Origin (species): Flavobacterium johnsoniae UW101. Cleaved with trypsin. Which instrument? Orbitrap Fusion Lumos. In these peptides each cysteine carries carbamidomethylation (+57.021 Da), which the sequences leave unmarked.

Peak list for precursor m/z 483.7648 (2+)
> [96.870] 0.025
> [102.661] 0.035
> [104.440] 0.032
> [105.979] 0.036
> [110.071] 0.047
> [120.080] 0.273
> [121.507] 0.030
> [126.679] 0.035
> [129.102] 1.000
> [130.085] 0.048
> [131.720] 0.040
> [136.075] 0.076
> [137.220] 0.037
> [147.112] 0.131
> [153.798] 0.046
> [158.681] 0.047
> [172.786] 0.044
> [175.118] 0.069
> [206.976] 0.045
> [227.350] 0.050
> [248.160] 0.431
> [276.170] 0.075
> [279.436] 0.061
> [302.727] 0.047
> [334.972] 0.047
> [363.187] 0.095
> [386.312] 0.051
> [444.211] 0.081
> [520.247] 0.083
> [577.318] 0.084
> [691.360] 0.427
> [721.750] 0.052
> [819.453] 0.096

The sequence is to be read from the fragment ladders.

The precursor's neutral mass is 965.515 Da, given m/z 483.7648 and charge 2+.

Beginning at water plus a proton (19.018), read the y ions from the C-terminus:
y1 147.112: +128.094 = K
y2 248.160: +101.048 = T
y3 363.187: +115.027 = D
y5 577.318: +214.131 = a mass that would fit L/I + T
y6 691.360: +114.042 = N
y7 819.453: +128.093 = K
What is left from the last y ion to MH+: 147.07 = F

What the steps support is FKN[214.131]DTK; they leave the rest open.

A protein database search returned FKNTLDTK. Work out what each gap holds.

- TL: calculated 214.132, observed 214.131
Total: 965.518 Da calculated, 965.515 Da from the precursor.

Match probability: 0.99
Fragment annotation:
120.08: imm. F
129.10: y_1-H2O
130.09: y_1-NH3
147.11: y_1
248.16: y_2
276.17: b_2
363.19: y_3
444.21: NTLD internal
577.32: y_5
691.36: y_6
819.45: y_7